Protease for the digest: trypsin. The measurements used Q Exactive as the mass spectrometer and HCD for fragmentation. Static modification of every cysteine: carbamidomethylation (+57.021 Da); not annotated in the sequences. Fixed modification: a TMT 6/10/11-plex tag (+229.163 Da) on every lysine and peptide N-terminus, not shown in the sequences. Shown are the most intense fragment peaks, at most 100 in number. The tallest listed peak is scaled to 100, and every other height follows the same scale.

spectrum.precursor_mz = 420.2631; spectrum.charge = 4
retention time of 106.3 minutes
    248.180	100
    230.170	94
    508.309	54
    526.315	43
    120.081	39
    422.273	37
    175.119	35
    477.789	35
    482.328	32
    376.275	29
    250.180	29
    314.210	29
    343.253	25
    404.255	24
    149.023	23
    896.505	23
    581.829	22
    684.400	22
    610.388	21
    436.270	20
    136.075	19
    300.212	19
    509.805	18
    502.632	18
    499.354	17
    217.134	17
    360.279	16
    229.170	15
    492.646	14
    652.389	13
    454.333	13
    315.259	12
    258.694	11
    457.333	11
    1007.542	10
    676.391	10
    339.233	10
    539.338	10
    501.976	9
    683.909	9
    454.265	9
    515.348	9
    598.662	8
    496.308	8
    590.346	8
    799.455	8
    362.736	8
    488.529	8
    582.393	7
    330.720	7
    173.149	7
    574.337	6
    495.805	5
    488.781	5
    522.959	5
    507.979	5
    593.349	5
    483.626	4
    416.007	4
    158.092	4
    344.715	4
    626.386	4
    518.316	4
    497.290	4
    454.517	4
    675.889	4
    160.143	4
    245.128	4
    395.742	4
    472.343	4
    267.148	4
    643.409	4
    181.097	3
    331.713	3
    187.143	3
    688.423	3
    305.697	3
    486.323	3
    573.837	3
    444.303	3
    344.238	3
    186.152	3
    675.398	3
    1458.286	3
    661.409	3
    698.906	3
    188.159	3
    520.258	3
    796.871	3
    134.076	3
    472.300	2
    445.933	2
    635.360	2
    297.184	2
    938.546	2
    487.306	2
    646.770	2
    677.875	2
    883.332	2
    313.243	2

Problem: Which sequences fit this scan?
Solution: {"LRQPFFQKR": 0.99}

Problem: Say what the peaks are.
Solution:
175.119	y1
330.720	y3²⁺
404.255	y4²⁺
477.789	y5²⁺
526.315	y6²⁺
590.346	y7²⁺
445.933	y8³⁺
343.253	b1
499.354	b2
250.180	b2²⁺
314.210	b3²⁺
362.736	b4²⁺
436.270	b5²⁺
509.805	b6²⁺
573.837	b7²⁺
501.976	b8³⁺
158.092	y1-NH3
515.348	y2-NH3
643.409	y3-NH3
395.742	y4-NH3²⁺
581.829	y7-NH3²⁺
482.328	b2-NH3
610.388	b3-NH3
305.697	b3-NH3²⁺
315.259	a1
416.007	precursor-NH3⁴⁺
520.258	QPFF internal
120.081	immonium F
230.170	tag ion